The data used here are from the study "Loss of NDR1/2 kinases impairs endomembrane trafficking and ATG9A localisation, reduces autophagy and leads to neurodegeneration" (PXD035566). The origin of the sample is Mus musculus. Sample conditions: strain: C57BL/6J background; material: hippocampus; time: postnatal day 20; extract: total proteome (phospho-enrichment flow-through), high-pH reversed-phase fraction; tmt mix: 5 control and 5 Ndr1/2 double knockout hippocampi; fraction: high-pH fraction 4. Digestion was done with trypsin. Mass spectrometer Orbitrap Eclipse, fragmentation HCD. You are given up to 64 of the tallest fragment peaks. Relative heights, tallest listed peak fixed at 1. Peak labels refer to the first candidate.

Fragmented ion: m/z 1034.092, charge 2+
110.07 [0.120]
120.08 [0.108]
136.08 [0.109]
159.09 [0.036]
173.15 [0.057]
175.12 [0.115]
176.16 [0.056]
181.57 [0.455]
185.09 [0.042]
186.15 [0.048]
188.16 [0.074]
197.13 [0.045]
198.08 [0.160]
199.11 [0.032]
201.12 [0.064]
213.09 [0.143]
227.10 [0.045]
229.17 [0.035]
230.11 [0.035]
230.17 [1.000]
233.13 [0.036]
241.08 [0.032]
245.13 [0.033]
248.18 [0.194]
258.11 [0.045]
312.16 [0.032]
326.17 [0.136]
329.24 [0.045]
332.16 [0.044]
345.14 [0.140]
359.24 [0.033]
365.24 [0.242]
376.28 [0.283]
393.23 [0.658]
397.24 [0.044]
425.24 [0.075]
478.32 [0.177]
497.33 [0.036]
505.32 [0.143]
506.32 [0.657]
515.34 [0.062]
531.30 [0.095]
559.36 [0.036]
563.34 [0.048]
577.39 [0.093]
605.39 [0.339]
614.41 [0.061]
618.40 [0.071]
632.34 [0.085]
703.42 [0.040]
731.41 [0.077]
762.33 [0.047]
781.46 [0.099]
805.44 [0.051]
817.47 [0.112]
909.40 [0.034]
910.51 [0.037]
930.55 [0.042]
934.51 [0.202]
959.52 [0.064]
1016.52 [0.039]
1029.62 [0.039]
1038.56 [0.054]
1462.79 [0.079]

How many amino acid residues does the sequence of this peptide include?
Residue count: 13.

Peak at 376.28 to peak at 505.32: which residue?
The gap equals 129.04 and corresponds to glutamate (E), which has a residue mass of 129.04.

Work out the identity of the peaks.
immonium Y (136.08), internal-PD-CO (185.09), internal-VP (197.13), internal-PD (213.09), internal-QE-CO (230.11), cleaved tag (230.17), internal-QE (258.11), internal-VPD (312.16), internal-PDL (326.17), a1 (365.24), y1 (376.28), b1 (393.23), internal-LVPD (425.24), a2 (478.32), y2 (505.32), b2 (506.32), a3 (577.39), b3 (605.39), y3 (618.40), y4 (781.46), b5 (817.47), y5 (910.51), b6 (930.55), b7 (1029.62), y6 (1038.56), y10 (1462.79)

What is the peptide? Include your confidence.
[TMT6plex]-YLVPDLVQEYIEK[TMT6plex]
Posterior probability: 99%
Close rivals: none in contention